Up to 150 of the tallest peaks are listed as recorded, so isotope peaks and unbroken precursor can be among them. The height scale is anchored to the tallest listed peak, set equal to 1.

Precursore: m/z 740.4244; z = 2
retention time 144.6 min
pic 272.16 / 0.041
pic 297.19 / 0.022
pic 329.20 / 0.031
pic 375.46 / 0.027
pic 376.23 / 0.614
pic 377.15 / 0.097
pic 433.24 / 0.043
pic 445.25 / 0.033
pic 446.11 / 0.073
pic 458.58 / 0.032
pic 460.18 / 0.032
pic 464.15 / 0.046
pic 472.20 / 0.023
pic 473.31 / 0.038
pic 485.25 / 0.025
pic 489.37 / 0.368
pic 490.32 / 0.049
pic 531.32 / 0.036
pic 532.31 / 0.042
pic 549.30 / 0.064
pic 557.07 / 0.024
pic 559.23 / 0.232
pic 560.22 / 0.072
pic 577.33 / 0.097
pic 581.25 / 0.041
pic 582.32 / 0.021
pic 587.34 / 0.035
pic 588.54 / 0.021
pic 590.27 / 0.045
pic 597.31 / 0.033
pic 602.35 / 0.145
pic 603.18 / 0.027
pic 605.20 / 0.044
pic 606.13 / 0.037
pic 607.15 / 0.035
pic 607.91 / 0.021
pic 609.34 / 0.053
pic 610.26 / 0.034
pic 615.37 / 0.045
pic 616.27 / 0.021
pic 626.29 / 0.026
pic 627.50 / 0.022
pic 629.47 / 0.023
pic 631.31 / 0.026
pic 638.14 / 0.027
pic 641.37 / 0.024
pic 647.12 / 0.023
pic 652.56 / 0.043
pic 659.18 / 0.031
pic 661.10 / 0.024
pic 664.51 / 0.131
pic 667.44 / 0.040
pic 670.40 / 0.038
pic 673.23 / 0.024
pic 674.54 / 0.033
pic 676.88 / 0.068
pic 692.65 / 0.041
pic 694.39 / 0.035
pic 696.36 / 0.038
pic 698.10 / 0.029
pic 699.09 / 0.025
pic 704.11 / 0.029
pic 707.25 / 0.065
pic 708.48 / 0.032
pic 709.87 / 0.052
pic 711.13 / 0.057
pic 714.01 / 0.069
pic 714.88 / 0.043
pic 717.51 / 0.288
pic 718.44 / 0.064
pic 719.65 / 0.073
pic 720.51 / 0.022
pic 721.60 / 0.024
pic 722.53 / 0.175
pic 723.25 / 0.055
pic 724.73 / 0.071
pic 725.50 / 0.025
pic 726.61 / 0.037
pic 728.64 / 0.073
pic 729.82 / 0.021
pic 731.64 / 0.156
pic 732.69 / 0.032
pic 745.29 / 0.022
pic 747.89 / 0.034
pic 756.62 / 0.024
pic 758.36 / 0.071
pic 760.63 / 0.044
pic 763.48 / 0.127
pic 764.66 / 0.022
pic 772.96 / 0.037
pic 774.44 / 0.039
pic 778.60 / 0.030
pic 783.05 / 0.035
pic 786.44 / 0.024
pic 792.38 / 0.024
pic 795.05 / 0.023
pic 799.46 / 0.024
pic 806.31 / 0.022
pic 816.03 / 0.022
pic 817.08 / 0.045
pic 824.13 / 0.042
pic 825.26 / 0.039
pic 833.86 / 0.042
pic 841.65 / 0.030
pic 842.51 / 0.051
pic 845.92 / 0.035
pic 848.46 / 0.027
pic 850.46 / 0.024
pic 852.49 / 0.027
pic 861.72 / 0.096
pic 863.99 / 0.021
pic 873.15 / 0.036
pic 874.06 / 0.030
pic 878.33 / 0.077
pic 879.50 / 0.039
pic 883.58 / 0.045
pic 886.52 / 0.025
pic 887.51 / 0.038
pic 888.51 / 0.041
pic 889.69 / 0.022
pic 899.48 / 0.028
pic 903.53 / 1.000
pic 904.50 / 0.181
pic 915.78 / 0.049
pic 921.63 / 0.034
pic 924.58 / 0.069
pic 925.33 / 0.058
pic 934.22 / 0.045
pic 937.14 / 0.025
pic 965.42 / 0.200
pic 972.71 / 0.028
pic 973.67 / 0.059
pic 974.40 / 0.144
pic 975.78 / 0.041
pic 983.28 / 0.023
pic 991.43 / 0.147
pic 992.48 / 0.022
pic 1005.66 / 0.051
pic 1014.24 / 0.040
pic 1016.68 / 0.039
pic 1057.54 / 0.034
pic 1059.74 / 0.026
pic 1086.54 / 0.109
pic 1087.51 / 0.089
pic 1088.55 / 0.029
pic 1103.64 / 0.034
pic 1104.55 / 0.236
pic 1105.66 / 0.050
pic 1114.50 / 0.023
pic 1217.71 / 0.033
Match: YVNSIWDLLK(+229.16), probability 99%
Modifications: a TMT 6/10/11-plex tag on K10 | Elemental formula: C68[13C]4H111N14[15N]O18 | Cleavages seen: 8 of 9 | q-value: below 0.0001 | Source protein: Cullin-3 (CUL3, Q13618) | Position in protein: 29-38 | Organism: Homo sapiens | Measured neutral mass: 1478.834 Da | Residues the ladder does not order: Y1-V2
Peak identities: y1 = 376.23 | b3 = 377.15 | b4 = 464.15 | y2 = 489.37 | y2+i = 490.32 | b5-H2O = 559.23 | b5 = 577.33 | y3 = 602.35 | y3+i = 603.18 | y4 = 717.51 | y4+i = 718.44 | precursor-H2O^2 = 731.64 | b6 = 763.48 | b6+i = 764.66 | b7 = 878.33 | b7+i = 879.50 | y5 = 903.53 | y5+i = 904.50 | b8-NH3 = 974.40 | b8 = 991.43 | b8+i = 992.48 | y6 = 1016.68 | b9-H2O = 1086.54 | y7 = 1103.64 | b9 = 1104.55 | b9+i = 1105.66 | y8 = 1217.71

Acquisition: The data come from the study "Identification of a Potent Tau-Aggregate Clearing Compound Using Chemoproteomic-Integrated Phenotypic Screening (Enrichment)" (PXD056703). Organism of origin: Homo sapiens. Experimental condition: strain: SH-SY5Y; material: cell lysate; extract: streptavidin enrichment of probe-labelled proteins. Proteins were proteolysed with trypsin. Note that the data were acquired on Orbitrap Fusion Lumos with CID fragmentation. Fragments were measured at unit resolution, so match them within 0.5 m/z.